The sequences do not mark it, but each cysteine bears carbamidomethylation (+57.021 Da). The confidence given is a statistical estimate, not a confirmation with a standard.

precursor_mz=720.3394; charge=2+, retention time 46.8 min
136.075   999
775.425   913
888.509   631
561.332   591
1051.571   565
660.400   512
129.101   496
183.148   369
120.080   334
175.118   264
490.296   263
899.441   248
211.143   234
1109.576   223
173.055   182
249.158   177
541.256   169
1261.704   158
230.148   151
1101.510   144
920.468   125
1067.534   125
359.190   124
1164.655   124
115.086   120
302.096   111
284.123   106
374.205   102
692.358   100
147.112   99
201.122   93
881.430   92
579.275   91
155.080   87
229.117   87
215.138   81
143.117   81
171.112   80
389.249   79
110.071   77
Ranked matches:
- GDEAFDIIMETAK | fairly confident, 90%
PTMs: none; Theoretical neutral mass: 1438.6650 Da; Precursor error: -0.5 ppm; Explained intensity: 18%; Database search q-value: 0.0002; Observed mass: 1438.664 Da; Stretches of unproven order: G1-D2, D6-I7, M9-A12
Fragment assignments: 120.080 imm(F) | 129.101 y1-H2O | 147.112 y1 | 173.055 b2 | 201.122 y2-NH3 | 302.096 b3 | 579.275 y5 | 692.358 y6 | 920.468 y8 | 1067.534 y9
Probably mixed in: TKEPGSLGEPLYLDVATTLR, charge 3, m/z 720.72; its peaks: 175.118 y1 | 230.148 b2 | 359.190 b3 | 389.249 y3 | 490.296 y4 | 561.332 y5 | 660.400 y6 | 775.425 y7 | 888.509 y8 | 899.441 b9 | 1051.571 y9 | 1109.576 b11 | 1164.655 y10 | 1261.704 y11

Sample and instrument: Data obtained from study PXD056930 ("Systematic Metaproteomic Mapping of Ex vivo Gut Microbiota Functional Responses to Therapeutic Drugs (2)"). Cleaved with trypsin. Mass spectrometer: Orbitrap Exploris 480. Fragmentation method: HCD.